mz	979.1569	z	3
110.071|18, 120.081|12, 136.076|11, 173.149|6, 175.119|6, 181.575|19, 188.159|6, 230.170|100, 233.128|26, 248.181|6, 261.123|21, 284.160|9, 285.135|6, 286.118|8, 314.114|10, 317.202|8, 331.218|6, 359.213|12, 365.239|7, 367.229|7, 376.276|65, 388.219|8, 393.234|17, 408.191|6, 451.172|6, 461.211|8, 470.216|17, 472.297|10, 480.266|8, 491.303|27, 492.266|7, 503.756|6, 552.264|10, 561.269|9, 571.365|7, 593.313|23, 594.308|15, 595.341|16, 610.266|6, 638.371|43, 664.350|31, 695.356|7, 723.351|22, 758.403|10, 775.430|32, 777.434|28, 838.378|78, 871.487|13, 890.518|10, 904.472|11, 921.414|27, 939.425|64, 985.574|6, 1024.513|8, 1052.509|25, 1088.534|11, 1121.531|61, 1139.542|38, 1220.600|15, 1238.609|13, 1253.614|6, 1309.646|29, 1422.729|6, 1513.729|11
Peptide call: (tmt)-YSNEDTLSVALPYFW(ox)EHFDK(tmt) - 0.75
Observed mass: 2934.449 Da
Peak assignments:
- Imm-H, 110.07
- Imm-F, 120.08
- Imm-Y, 136.08
- intact tag, 230.17
- int. PY-28, 233.13
- int. PY, 261.12
- int. HF, 285.14
- a1, 365.24
- y1, 376.28
- y4^2+, 388.22
- b1, 393.23
- int. PYF, 408.19
- b2, 480.27
- y2, 491.30
- b3, 594.31
- int. PYFW(ox), 610.27
- y3, 638.37
- a4, 695.36
- b4, 723.35
- y4-17, 758.40
- y4, 775.43
- b5, 838.38
- y5, 904.47
- b6-18, 921.41
- b6, 939.43
- a7, 1024.51
- b7, 1052.51
- y6-18, 1088.53
- b8-18, 1121.53
- b8, 1139.54
- b9-18, 1220.60
- b9, 1238.61
- y7, 1253.61
- b10, 1309.65
- b11, 1422.73
- y9, 1513.73

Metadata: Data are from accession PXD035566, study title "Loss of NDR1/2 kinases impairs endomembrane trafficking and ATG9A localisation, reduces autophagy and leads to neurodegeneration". The sample was sourced from Mus musculus. The sample: strain: C57BL/6J background; material: hippocampus; time: postnatal day 20; extract: total proteome (phospho-enrichment flow-through), high-pH reversed-phase fraction; tmt mix: 5 control and 5 Ndr1/2 double knockout hippocampi; fraction: high-pH fraction 4. The protein sample was treated with trypsin for digestion. How were the spectra acquired? On Orbitrap Eclipse, using HCD.